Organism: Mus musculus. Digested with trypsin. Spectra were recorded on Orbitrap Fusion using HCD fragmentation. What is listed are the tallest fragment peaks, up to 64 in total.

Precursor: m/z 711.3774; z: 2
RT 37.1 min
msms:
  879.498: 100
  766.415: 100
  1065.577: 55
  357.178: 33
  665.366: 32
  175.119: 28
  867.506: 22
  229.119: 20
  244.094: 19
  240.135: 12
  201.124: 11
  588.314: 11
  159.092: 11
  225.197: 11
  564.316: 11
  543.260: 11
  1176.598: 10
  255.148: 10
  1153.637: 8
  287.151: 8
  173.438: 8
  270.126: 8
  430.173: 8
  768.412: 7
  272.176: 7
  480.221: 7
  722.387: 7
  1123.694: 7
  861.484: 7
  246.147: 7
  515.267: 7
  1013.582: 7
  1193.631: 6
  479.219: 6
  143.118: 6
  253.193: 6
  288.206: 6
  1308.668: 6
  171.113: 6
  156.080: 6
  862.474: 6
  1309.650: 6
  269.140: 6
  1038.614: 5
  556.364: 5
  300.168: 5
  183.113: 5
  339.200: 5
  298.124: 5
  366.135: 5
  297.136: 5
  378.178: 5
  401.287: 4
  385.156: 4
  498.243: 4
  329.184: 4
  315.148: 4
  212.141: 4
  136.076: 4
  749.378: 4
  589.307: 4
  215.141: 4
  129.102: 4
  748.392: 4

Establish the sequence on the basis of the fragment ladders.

Precursor record: m/z 711.3774 | charge 2+ | neutral mass 1420.740 Da.

y fragments, read from the C-terminus, starting with one water and one proton (19.018):
y1 175.119: +156.101 = R
y2 288.206: +113.087 = L/I
y3 401.287: +113.081 = L/I
y4 564.316: +163.029 = M(+31.99)
y5 665.366: +101.050 = T
y6 766.415: +101.049 = T
y7 879.498: +113.083 = L/I
y8 1065.577: +186.079 = W
y9 1193.631: +128.054 = Q
y10 1308.668: +115.037 = D
MH+ exceeds the last y ion by 113.08, corresponding to L/I

b ions in order from the N-terminus, measured from a proton (1.007):
b2 229.119: +228.112 = a gap consistent with D + L/I, or E + V, or M + P
b3 357.178: +128.059 = Q
b4 543.260: +186.082 = W

Answer: the peptide is LDQWLTTM(+31.99)LLR, with calculated mass 1420.738 Da. Caveat: nothing in these steps tells L from I.

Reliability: 0.90
Identified fragments:
- 175.119: y1
- 288.206: y2
- 401.287: y3
- 564.316: y4
- 665.366: y5
- 766.415: y6
- 879.498: y7
- 1065.577: y8
- 1193.631: y9
- 1308.668: y10
- 229.119: b2
- 357.178: b3
- 543.260: b4
- 748.392: y6-H2O
- 749.378: y6-NH3
- 861.484: y7-H2O
- 862.474: y7-NH3
- 1176.598: y9-NH3
- 588.314: y9-H2O 2+
- 201.124: a2
- 329.184: a3
- 215.141: int. LT
- 244.094: int. DQ
- 287.151: int. QW-CO
- 315.148: int. QW
- 366.135: int. TTM(+31.99)
- 430.173: int. DQW
- 479.219: int. LTTM(+31.99)
- 159.092: W immonium